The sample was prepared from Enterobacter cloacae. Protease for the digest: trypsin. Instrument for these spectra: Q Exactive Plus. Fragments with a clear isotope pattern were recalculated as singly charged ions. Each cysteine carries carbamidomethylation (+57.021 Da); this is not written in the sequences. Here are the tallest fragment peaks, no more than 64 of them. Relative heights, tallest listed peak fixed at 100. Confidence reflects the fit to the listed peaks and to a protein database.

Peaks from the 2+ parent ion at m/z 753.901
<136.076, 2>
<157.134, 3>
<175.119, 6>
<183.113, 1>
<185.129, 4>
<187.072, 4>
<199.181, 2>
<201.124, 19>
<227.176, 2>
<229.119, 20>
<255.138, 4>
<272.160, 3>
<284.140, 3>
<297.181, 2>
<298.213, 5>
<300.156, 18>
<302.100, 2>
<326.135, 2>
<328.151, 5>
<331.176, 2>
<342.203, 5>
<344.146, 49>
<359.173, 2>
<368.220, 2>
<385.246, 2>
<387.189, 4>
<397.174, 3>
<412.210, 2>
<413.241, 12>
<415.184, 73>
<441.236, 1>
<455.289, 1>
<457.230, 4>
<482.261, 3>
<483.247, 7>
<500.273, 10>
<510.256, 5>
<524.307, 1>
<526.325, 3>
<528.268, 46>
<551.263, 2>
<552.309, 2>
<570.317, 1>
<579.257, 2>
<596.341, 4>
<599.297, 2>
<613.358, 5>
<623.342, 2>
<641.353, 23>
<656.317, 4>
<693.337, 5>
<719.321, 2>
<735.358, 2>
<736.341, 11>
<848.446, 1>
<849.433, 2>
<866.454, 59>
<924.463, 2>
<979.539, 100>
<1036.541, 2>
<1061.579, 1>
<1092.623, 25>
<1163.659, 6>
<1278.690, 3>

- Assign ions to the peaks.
  175.12 is y1+, 599.30 is y5+, 656.32 is y6+, 866.45 is y8+, 979.54 is y9+, 1092.62 is y10+, 1163.66 is y11+, 1278.69 is y12+, 229.12 is b2+, 344.15 is b3+, 415.18 is b4+, 528.27 is b5+, 641.35 is b6+, 736.34 is y7-NH3+, 849.43 is y8-NH3+, 326.14 is b3-H2O+, 397.17 is b4-H2O+, 510.26 is b5-H2O+, 623.34 is b6-H2O+, 201.12 is a2+, 387.19 is a4+, 500.27 is a5+, 613.36 is a6+, 157.13 is internal-AI-CO, 185.13 is internal-AI, 187.07 is internal-DA, 199.18 is internal-IL-CO, 227.18 is internal-IL, 298.21 is internal-AIL, 300.16 is internal-LDA, 359.17 is internal-PGGF, 413.24 is internal-LDAI, 579.26 is internal-PGGFGY, 136.08 is imm. Y

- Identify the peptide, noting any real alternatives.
  DLDAILIPGGFGYR [almost certain, 99%]

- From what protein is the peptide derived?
  CTP synthase (pyrG, A0A155Z004), residues 343 to 356 (shared; other genes: 1).

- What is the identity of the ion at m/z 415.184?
  That's b4+ at m/z 415.184, in other words the first 4 residues (DLDA), charge 1+.

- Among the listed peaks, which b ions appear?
  b2, b3, b4, b5 and b6.

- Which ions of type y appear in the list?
  y1, y5, y6, y8, y9, y10, y11 and y12.